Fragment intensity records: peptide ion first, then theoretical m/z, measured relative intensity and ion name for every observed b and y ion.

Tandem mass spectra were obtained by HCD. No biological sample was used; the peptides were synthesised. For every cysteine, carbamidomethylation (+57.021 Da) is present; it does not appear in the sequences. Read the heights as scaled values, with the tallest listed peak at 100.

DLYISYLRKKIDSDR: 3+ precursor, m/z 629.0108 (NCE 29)
[175.119, 20%] y1,
[229.118, 26%] b2,
[377.178, 17%] y3,
[392.182, 18%] b3,
[492.205, 3%] y4,
[505.266, 1%] b4,
[509.294, 4%] y8^2,
[565.836, 4%] y9^2,
[605.289, 6%] y5,
[640.872, 3%] b10^2,
[647.367, 15%] y10^2,
[690.883, 100%] y11^2,
[733.384, 3%] y6,
[747.425, 89%] y12^2,
[828.957, 84%] y13^2,
[861.479, 2%] y7,
[885.499, 2%] y14^2,
[1280.736, 3%] b10

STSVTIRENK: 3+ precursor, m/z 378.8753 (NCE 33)
[147.113, 37%] y1,
[189.087, 17%] b2,
[261.156, 11%] y2,
[330.195, 2%] y5^2,
[380.719, 28%] y6^2,
[430.253, 10%] y7^2,
[473.769, 10%] y8^2,
[546.299, 15%] y4,
[659.383, 24%] y5,
[760.431, 100%] y6,
[859.500, 10%] y7

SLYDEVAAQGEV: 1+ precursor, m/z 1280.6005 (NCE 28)
[201.123, 10%] b2,
[364.187, 16%] b3,
[432.209, 25%] y4,
[479.214, 48%] b4,
[503.246, 19%] y5,
[574.283, 43%] y6,
[608.256, 79%] b5,
[673.352, 15%] y7,
[707.325, 79%] b6,
[778.362, 100%] b7,
[849.399, 86%] b8,
[977.457, 33%] b9,
[1034.479, 39%] b10,
[1163.521, 13%] b11

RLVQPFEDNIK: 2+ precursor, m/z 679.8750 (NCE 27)
[147.113, 100%] y1,
[260.197, 18%] y2,
[369.261, 15%] b3,
[374.240, 26%] y3,
[383.193, 35%] y6^2,
[435.745, 12%] b7^2,
[489.267, 17%] y4,
[497.319, 53%] b4,
[550.280, 15%] b9^2,
[606.822, 26%] b10^2,
[618.309, 19%] y5,
[862.430, 20%] y7,
[870.483, 18%] b7,
[985.510, 51%] b8,
[1099.553, 54%] b9,
[1212.637, 40%] b10

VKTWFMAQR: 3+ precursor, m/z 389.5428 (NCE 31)
[175.119, 71%] y1,
[228.171, 6%] b2,
[303.178, 20%] y2,
[374.215, 100%] y3,
[505.255, 75%] y4,
[515.298, 5%] b4,
[652.324, 15%] y5,
[662.366, 6%] b5,
[838.403, 7%] y6,
[939.451, 5%] y7

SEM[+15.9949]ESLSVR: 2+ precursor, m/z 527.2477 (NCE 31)
[175.119, 31%] y1,
[217.082, 61%] b2,
[274.187, 16%] y2,
[361.219, 53%] y3,
[364.117, 22%] b3,
[419.210, 40%] y7^2,
[474.303, 37%] y4,
[493.160, 6%] b4,
[561.336, 99%] y5,
[580.192, 3%] b5,
[690.378, 100%] y6,
[837.413, 71%] y7